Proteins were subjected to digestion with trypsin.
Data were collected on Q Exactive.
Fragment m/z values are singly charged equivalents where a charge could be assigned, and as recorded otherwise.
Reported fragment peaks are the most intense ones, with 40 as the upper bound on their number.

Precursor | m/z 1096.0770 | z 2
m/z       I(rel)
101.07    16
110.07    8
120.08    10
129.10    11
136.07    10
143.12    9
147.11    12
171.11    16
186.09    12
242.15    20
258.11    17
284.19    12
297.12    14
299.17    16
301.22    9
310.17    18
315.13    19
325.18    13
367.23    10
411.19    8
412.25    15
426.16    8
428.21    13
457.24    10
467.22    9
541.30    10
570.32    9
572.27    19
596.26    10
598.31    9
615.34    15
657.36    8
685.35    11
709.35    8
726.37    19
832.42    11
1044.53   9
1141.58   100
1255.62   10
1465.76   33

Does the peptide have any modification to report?
No.

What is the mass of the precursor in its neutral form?
First m/z − 1.00728, then × 2: 2190.139 Da.

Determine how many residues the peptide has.
The peptide has 19 residues.

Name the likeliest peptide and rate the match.
  LGLQEGQPLNPPTFELFYK (secure)

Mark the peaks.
{"y1": 147.11, "y2": 310.17, "y3": 457.24, "y4": 570.32, "y8": 1044.53, "y9": 1141.58, "y10": 1255.62, "y12": 1465.76, "b2": 171.11, "b3": 284.19, "b4": 412.25, "b5": 541.30, "b6": 598.31, "b7": 726.37, "y1-H2O": 129.10, "b7-NH3": 709.35, "a2": 143.12, "int(GQ)": 186.09, "int(LQ)": 242.15, "int(QE)": 258.11, "int(QEG-H2O)": 297.12, "int(GLQ)": 299.17, "int(QEG)": 315.13, "int(PLN)": 325.18, "int(GLQE)": 428.21, "int(PPTFE)": 572.27, "int(PPTFEL)": 685.35, "immonium Q": 101.07, "immonium F": 120.08, "immonium Y": 136.07}

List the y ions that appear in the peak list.
y1, y2, y3, y4, y8, y9, y10 and y12.

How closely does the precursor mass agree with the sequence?
The calculated value is m/z 1096.0753, and the resulting error is +1.5 ppm.

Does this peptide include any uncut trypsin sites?
Zero missed sites.

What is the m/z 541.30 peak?
For m/z 541.30, the assignment is b5: the first 5 residues (LGLQE), charge 1+.